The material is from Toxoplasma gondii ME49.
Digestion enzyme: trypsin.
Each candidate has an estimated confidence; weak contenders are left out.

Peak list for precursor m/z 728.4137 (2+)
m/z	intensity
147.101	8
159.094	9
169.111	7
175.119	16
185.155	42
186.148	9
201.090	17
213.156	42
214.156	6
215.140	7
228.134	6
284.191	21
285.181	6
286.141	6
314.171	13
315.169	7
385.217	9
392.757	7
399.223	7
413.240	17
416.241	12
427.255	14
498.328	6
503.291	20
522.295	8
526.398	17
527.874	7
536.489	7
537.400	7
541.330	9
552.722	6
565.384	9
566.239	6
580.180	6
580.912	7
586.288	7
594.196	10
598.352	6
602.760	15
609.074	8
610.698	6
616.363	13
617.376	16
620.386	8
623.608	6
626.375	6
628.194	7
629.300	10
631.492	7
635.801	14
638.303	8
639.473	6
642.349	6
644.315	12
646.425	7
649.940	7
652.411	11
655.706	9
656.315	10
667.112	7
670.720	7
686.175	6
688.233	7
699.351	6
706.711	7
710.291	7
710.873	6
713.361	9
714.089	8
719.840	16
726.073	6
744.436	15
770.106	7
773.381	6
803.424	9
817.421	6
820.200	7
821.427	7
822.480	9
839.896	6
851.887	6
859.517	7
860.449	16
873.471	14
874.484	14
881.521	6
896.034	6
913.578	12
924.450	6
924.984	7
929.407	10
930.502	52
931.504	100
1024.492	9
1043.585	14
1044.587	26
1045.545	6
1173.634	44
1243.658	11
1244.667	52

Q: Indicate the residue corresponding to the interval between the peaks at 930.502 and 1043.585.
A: The interval measures 113.083 and matches leucine or isoleucine (L/I), residue mass 113.084.

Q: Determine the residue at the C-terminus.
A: R, that is, arginine.

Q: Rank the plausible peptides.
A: VLAELGEQISGALR - 0.99

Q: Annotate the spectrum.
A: 175.119: y1, 213.156: b2, 413.240: b4, 503.291: y5, 522.295: y10²⁺, 744.436: y7, 873.471: y8, 930.502: y9, 1043.585: y10, 1243.658: y12

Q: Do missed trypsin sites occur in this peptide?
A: Zero missed sites.

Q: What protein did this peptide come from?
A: signal-recognition-particle GTPase (TGME49_313100, A0A125YIZ8), residues 2 to 15.

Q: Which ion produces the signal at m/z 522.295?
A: Peak at m/z 522.295, assigned y10²⁺: the last 10 residues (LGEQISGALR), charge 2+.